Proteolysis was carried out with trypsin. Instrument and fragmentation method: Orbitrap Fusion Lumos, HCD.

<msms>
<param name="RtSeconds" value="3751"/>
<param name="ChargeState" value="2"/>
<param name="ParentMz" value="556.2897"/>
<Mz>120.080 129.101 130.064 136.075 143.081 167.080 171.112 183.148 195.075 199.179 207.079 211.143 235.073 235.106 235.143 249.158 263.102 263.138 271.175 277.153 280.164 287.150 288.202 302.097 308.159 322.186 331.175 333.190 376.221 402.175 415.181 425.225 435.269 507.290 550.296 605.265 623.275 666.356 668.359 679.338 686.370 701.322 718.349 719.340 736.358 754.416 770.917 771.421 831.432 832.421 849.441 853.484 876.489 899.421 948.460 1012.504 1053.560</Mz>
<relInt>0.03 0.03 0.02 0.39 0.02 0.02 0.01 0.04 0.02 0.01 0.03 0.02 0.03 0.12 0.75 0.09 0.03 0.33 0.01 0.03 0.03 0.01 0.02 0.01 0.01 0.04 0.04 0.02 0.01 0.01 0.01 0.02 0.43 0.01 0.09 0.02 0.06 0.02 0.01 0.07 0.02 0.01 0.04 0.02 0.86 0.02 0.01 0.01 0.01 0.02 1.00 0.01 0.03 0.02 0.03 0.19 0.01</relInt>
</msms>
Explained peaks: immonium F at 120.080, immonium Y at 136.075, internal LG at 171.112, internal DF-CO at 235.106, a2 at 235.143, internal YL-CO at 249.158, internal DF at 263.102, b2 at 263.138, y2-NH3 at 271.175, internal YL at 277.153, y2 at 288.202, internal GED at 302.097, b3 at 376.221, internal LGED at 415.181, y7++ at 425.225, y3 at 435.269, y4 at 550.296, y5 at 679.338, y6-H2O at 718.349, y6 at 736.358, y7-H2O at 831.432, y7-NH3 at 832.421, y7 at 849.441, y8 at 1012.504
Likeliest peptide: VYLGEDFRL 0.99
Modifications: none | Chemical formula: C52H78N12O15 | Precursor mass error: -5.5 ppm | Intensity explained: 87% | Cleavages seen: 7 of 8 | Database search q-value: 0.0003 | Neutral mass: 1110.565 Da | Order not shown by the fragments: R8-L9